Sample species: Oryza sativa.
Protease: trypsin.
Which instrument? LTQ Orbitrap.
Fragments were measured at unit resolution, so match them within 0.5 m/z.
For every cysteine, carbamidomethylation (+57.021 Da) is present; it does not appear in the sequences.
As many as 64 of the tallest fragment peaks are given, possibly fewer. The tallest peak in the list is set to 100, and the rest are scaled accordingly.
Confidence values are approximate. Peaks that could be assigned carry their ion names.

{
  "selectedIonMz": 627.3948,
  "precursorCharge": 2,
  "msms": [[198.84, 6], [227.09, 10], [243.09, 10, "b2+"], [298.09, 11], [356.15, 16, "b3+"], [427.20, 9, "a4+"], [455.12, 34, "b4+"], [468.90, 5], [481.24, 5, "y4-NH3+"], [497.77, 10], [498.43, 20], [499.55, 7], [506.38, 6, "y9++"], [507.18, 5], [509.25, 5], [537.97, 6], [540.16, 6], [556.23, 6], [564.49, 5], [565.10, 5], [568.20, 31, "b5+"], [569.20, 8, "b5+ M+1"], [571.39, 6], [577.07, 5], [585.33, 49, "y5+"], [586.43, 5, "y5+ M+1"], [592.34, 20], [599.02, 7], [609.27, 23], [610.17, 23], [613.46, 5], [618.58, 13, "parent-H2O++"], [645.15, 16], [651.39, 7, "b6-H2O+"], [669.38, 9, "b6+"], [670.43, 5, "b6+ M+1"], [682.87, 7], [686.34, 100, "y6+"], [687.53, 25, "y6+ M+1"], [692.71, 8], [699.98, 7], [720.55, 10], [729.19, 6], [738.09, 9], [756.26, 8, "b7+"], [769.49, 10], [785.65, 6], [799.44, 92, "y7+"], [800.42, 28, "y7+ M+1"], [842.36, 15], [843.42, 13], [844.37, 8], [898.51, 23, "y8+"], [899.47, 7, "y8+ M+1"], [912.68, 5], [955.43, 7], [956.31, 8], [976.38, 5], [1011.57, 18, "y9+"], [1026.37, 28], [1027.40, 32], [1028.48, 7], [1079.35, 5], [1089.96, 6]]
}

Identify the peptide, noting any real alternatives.
IELVITSPLLR (99%)

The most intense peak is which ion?
For m/z 686.34, the assignment is y6+: the last 6 residues (TSPLLR), charge 1+.